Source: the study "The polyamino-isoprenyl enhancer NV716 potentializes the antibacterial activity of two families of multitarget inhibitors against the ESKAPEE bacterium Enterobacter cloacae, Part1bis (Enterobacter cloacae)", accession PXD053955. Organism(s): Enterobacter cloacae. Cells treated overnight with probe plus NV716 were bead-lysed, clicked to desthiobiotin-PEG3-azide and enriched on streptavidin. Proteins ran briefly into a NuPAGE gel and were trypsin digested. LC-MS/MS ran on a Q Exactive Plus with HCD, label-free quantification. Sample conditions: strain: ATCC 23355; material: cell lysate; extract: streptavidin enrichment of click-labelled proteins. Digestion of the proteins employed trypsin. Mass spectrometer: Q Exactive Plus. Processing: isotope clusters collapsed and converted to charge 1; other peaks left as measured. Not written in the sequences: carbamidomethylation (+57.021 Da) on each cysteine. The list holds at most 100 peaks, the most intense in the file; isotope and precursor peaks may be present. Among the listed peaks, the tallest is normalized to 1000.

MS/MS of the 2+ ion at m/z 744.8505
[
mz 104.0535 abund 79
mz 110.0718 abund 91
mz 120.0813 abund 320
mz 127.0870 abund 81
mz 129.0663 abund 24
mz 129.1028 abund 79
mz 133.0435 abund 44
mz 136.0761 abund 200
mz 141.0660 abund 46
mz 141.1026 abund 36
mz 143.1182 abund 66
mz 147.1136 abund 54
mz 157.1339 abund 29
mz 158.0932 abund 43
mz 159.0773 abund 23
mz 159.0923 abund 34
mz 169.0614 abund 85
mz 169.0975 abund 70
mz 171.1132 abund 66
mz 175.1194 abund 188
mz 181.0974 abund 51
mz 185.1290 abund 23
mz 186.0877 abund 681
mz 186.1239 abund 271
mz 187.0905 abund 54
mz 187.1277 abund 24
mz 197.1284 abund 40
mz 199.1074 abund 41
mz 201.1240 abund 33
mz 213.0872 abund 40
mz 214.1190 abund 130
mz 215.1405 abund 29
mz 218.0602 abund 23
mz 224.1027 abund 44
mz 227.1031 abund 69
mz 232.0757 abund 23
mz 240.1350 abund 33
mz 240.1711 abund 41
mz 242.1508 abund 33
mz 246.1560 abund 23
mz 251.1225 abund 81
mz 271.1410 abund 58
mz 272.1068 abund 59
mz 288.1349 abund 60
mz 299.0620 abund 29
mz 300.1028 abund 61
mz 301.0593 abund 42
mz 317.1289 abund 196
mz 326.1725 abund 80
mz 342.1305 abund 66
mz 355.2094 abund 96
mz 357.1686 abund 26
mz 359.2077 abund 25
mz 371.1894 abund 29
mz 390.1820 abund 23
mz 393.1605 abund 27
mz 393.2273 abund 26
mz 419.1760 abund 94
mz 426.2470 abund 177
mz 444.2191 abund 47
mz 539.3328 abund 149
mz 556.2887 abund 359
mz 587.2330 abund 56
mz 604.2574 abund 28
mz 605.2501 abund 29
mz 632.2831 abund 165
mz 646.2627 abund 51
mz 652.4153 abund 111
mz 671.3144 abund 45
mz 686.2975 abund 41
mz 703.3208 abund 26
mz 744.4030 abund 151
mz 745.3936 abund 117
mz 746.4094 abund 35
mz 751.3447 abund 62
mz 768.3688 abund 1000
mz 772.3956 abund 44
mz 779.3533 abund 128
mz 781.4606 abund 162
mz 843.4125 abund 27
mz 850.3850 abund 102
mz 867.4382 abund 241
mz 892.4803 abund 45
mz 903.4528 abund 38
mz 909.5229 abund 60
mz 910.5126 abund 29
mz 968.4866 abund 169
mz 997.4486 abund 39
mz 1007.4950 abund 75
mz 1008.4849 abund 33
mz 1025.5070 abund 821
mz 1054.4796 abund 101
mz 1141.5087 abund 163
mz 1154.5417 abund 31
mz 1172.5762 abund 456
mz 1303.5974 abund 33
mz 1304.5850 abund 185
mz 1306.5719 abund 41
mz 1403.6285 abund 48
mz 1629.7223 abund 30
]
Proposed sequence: ANMFGTVPDYFAR (0.99)
PTMs: none | Chemical formula: C68H97N17O19S | Theoretical neutral mass: 1487.6867 Da | Precursor mass error: -0.2 ppm | Matched intensity: 54% | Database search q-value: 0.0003 | Source protein: 5-keto-4-deoxy-D-glucarate aldolase (garL, A0A156X7D7) | Precursor neutral mass: 1487.686 Da | Order not fixed by the main ion series: A1-N2
Matched peaks:
104.0535  imm M
120.0813  imm F
136.0761  imm Y
141.0660  internal GT-H2O
158.0932  a2
159.0773  internal GT
169.0614  b2-NH3
175.1194  y1
186.0877  b2
187.0905  b2 isotope
197.1284  internal VP
201.1240  internal TV
213.0872  internal PD
246.1560  y2
300.1028  b3-NH3
317.1289  b3
393.1605  internal NMF
393.2273  y3
556.2887  y4
604.2574  b6-H2O
671.3144  y5
703.3208  b7-H2O
751.3447  y6-NH3
768.3688  y6
867.4382  y7
968.4866  y8
1007.4950  y9-H2O
1008.4849  y9-NH3
1025.5070  y9
1172.5762  y10